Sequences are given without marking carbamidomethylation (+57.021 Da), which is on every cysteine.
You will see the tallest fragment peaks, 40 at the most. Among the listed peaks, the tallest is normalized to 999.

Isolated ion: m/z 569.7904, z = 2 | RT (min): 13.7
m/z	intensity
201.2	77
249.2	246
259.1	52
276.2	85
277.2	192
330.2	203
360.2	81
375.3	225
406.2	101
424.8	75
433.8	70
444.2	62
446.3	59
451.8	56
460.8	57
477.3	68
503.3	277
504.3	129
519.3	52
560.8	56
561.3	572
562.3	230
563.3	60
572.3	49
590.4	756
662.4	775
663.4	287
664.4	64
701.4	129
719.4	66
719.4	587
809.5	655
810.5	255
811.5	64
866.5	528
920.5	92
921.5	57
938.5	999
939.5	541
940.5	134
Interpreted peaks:
- y3 +SLR, 375.3
- y4 +E, 504.3
- y5 +G, 561.3
- y6 +T, 662.4
- y7 +F, 809.5
- y8 +E, 938.5
- y9++ +V, 519.3
- b2 +TV, 201.2
- b3 +E, 330.2
- b4 +F, 477.3
- y8-H2O, 920.5
- y8-H2O++, 460.8
- precursor-H2O++, 560.8
- y5 13C, 562.3
- y6 13C, 663.4
- y7 13C, 810.5
- y8 13C, 939.5
Top hit: TVEFTGESLR
Estimated probability: 99%
Mods: none | Chemical formula: C49H79N13O18 | Theoretical neutral mass: 1137.5666 Da | Bonds covered: 7 of 9 | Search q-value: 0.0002 | Observed mass: 1137.566 Da | Cleavage: one end was not made by the enzyme | Residues whose order the peaks leave open: S8-R10

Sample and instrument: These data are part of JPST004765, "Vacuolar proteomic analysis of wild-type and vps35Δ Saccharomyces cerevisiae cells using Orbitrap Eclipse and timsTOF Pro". The sample derives from Saccharomyces cerevisiae. Sample details: strain: BY4741; material: isolated vacuoles; genotype: wild type; time: stationary phase. The peptides result from digestion with trypsin. Fragment m/z values are accurate only to about 0.5.